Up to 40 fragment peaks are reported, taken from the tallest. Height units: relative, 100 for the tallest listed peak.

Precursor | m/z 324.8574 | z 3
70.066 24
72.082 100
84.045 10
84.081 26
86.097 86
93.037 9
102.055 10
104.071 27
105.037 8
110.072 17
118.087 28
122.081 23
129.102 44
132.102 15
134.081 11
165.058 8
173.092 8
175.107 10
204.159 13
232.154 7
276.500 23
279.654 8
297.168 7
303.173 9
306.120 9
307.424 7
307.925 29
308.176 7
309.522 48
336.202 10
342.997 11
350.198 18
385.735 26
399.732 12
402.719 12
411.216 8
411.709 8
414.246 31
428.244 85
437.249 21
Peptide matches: {"REKREVGV": "almost certain"}
Mods: none | Chemical formula: C40H73N15O13 | Error: -0.9 ppm | Intensity explained: 38% | Cleavages seen: 4 of 7 | From protein: Nuclear speckle splicing regulatory protein 1 (NSRP1, Q9H0G5) | Species: Homo sapiens | Observed mass: 971.550 Da | Order taken from the database: R1-K3, R4-E5
Identified fragments: Imm-V = 72.082, Imm-E-H2O = 84.045, Imm-K-NH3 = 84.081, Imm-E = 102.055, y1 = 118.087, y2 = 175.107, b5++ = 350.198, b6++ = 399.732, b3 = 414.246, b7++ = 428.244

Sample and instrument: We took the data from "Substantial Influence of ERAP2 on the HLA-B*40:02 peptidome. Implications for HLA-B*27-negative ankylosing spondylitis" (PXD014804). Sample from Homo sapiens. The sample: strain: HMy2.C1R transfected with HLA-B*40:02; material: B lymphoblastoid cells; extract: HLA class I-bound peptides (W6/32 immunoaffinity, acid elution). No enzymatic digestion preceded the measurement of these peptides. Instrument = Q Exactive; fragmentation = HCD.